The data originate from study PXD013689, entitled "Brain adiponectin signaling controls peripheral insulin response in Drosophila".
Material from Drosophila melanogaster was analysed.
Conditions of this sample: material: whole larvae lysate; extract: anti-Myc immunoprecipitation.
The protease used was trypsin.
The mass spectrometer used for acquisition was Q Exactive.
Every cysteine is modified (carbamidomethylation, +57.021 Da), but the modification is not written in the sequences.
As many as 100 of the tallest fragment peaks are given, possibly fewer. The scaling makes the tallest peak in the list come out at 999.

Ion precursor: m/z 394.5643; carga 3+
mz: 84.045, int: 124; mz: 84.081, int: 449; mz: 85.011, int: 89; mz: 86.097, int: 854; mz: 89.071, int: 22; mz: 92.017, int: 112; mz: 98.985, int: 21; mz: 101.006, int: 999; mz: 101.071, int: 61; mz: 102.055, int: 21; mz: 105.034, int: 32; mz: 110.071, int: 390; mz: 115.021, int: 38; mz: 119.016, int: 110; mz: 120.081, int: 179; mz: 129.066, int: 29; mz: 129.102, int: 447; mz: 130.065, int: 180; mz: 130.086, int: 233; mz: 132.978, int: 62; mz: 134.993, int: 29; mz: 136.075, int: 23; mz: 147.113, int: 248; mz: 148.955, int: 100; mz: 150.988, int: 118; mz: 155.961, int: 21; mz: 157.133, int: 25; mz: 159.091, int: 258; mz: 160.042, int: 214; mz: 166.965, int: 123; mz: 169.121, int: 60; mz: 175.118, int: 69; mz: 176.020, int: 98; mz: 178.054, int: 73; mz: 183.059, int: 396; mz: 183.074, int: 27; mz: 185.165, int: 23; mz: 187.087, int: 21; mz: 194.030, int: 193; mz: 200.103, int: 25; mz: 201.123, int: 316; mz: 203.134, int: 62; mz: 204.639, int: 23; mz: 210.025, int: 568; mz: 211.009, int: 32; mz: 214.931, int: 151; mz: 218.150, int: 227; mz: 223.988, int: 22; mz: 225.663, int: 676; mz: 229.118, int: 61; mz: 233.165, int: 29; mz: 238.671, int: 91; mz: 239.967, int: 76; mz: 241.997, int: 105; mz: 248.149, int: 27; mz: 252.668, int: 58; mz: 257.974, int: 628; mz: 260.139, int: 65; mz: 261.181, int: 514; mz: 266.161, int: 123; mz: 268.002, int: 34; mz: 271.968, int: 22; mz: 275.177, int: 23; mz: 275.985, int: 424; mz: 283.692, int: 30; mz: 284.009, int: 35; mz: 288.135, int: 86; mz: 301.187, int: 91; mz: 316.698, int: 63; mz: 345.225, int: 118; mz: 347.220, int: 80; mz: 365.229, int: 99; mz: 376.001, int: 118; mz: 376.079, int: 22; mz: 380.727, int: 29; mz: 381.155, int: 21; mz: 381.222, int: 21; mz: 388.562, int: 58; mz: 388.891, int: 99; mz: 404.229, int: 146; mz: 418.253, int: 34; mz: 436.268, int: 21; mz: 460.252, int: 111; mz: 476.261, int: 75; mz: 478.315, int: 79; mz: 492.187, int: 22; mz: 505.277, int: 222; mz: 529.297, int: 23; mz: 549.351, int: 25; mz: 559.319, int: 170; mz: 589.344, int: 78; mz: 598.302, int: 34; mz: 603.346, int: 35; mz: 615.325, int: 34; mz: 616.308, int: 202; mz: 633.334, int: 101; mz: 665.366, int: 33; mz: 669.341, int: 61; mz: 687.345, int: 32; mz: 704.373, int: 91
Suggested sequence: HKVIAQTWAK
Match probability: 99%
Competing matches: none found
Elemental formula: C55H88N16O13
Bonds covered: 8 of 9
Protein: Protein smoothened (smo, P91682)
Protein positions: 584-593
Protein's organism: Drosophila melanogaster
Residues the ladder does not order: H1-K2
Annotation:
y1 +K	147.113
y2 +A	218.150
y3 +W	404.229
y4 +T	505.277
y5 +Q	633.334
y6 +A	704.373
b2 +HK	266.161
b3 +V	365.229
b4 +I	478.315
b5 +A	549.351
b5++	275.177
y1-H2O	129.102
y1-NH3	130.086
y2-NH3	201.123
y5-H2O	615.325
y5-NH3	616.308
y6-NH3	687.345
b2-H2O	248.149
b3-H2O	347.220
b7-H2O++	380.727
b7-NH3++	381.222
precursor-H2O+++	388.562
precursor-NH3+++	388.891
immonium Q-NH3	84.045
immonium K-NH3	84.081
immonium L/I	86.097
immonium Q	101.071
immonium H	110.071
immonium W	159.091